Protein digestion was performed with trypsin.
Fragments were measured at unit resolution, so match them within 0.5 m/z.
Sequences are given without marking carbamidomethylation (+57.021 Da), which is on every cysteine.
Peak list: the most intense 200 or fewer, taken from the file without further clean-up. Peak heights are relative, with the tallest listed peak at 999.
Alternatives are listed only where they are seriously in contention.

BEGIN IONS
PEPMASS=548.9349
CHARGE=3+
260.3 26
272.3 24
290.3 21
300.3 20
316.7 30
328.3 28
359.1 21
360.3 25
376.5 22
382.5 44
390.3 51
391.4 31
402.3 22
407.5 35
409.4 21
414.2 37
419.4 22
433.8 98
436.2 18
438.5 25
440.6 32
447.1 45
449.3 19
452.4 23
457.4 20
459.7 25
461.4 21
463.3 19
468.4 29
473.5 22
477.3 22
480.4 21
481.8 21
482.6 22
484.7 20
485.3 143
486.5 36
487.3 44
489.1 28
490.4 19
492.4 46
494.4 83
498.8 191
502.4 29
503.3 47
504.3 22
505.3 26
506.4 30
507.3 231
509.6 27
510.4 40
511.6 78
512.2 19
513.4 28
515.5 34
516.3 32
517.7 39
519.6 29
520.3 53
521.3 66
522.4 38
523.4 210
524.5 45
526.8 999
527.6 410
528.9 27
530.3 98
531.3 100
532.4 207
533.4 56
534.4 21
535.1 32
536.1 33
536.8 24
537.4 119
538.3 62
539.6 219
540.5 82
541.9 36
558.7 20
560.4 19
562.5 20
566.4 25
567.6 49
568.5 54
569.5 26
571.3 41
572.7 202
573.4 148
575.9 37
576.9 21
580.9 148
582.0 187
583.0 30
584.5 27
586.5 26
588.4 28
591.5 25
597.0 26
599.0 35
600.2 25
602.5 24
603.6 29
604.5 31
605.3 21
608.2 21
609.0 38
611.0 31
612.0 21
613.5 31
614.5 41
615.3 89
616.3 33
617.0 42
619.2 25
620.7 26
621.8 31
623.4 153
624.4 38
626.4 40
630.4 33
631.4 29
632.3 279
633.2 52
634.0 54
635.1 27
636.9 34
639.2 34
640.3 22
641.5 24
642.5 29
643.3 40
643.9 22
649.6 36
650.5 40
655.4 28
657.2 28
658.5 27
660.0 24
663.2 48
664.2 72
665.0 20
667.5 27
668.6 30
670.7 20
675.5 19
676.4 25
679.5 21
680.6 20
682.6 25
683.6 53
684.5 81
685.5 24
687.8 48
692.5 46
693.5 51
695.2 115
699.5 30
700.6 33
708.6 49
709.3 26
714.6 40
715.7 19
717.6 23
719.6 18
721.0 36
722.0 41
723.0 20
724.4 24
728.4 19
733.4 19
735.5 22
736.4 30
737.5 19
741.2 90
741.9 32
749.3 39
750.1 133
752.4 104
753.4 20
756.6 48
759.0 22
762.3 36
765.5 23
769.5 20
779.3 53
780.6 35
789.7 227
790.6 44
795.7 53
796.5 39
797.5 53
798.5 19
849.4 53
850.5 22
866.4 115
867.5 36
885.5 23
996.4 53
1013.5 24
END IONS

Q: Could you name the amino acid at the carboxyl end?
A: K, lysine.

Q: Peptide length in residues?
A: Residues: 14.

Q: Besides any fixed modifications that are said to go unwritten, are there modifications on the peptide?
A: No modification to report.

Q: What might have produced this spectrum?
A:
1. VENAAFFNEESFLK | 99%

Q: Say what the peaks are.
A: 494.4 -> y(4), 623.4 -> y(5), 752.4 -> y(6), 866.4 -> y(7), 433.8 -> y(7)++, 1013.5 -> y(8), 507.3 -> y(8)++, 580.9 -> y(9)++, 414.2 -> b(4), 485.3 -> b(5), 632.3 -> b(6), 750.1 -> b(13)++, 615.3 -> b(6)-NH3, 684.5 -> b(12)-H2O++, 486.5 -> b(5) M+1, 624.4 -> y(5) M+1, 633.2 -> b(6) M+1, 753.4 -> y(6) M+1, 867.5 -> y(7) M+1

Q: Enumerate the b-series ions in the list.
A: b4, b5, b6 and b13.